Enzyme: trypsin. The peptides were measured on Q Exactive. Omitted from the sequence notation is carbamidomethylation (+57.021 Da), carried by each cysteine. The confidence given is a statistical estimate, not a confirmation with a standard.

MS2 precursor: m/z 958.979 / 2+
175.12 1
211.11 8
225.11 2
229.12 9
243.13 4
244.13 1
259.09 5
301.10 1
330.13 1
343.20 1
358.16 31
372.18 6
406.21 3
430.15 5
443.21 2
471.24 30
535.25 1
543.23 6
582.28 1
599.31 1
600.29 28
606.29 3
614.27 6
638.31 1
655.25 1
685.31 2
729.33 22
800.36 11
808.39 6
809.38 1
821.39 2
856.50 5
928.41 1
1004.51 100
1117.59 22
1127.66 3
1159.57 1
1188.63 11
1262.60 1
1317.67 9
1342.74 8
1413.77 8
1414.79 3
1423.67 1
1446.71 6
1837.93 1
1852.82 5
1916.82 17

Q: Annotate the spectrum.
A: b2-H2O (211.11), b2 (229.12), int EL (243.13), int EE (259.09), int EEA (330.13), b3 (358.16), int ELE (372.18), y4 (406.21), int LEEA (443.21), b4 (471.24), y5 (535.25), b5-H2O (582.28), b5 (600.29), y6 (606.29), b6 (729.33), b7 (800.36), y8 (808.39), y10 (1004.51), y11 (1117.59), y12 (1188.63), y13 (1317.67), y14 (1446.71)

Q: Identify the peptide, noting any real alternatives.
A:
- [+42.0106]-SVELEEALPVTTAEGMAK, probability 99%

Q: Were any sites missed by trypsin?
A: It has none.

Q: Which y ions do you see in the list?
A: y4, y5, y6, y8, y10, y11, y12, y13 and y14.

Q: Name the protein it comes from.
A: Histone H1.10 (H1-10, Q92522), residues 2 to 19.